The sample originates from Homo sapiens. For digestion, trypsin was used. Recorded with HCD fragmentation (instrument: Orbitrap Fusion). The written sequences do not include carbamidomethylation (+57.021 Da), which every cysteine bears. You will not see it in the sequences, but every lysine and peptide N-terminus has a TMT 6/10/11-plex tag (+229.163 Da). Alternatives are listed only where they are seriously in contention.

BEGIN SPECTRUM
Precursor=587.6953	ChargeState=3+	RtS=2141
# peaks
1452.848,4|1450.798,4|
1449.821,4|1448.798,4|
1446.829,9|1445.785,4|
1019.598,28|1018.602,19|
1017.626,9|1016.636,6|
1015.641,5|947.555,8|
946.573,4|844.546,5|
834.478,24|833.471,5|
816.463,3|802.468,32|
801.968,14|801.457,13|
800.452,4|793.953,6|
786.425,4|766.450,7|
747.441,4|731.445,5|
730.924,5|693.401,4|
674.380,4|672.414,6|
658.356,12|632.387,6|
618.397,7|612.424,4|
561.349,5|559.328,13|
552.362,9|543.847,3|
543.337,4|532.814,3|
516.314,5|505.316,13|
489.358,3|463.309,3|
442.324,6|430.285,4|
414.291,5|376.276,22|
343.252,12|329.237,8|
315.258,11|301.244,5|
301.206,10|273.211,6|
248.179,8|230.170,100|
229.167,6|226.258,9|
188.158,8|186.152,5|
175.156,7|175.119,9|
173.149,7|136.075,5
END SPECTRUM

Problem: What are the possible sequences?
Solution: AIEDQLKEK
Probability: 0.98
Alternatives: none in contention

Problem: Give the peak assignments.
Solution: 230.170: whole tag | 273.211: a(1) | 301.206: b(1) | 376.276: y(1) | 414.291: b(2) | 505.316: y(2) | 543.337: b(3) | 543.847: y(5)-NH3²⁺ | 552.362: y(5)²⁺ | 658.356: b(4) | 693.401: b(8)²⁺ | 786.425: b(5)

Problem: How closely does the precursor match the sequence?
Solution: Theory gives m/z 587.6957; the error is then -0.7 ppm.

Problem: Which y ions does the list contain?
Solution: y1, y2 and y5.

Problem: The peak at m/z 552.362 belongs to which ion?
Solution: For m/z 552.362, the assignment is y(5)²⁺: the last 5 residues (QLKEK), charge 2+.